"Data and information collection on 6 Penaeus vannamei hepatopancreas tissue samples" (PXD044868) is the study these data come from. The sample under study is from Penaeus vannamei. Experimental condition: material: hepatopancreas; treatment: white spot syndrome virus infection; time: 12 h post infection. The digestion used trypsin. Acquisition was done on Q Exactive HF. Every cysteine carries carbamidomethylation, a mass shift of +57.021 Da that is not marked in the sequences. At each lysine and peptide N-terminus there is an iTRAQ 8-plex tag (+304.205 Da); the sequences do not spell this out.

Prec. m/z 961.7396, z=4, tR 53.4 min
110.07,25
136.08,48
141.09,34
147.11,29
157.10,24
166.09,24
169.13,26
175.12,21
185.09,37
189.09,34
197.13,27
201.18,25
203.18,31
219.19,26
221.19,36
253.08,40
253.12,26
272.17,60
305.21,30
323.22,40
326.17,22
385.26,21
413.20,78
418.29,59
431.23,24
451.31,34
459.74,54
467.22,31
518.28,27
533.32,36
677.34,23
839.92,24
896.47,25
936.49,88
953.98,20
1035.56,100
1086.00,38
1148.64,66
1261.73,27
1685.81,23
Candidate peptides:
1. IDTSGTGVLLPSIDPVECPDGQFFNEQHTLPR	probable, 90%
PTMs: only the fixed ones; Molecular formula: C162[13C]7H263N44[15N]O55S; Precursor mass error: +5.2 ppm; Share of listed intensity explained: 45%; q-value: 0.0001; Cleavage: one end was not made by the enzyme; Residues the ladder does not order: T3-G7, P11-D14, P15-C18, P19-T29
Assignments:
mz,ion
175.12,y1
272.17,y2
385.26,y3
1685.81,y14
1086.00,y18^2
418.29,b1
533.32,b2
936.49,b7
1035.56,b8
1148.64,b9
1261.73,b10
326.17,int IDP
413.20,int PSID
110.07,immonium H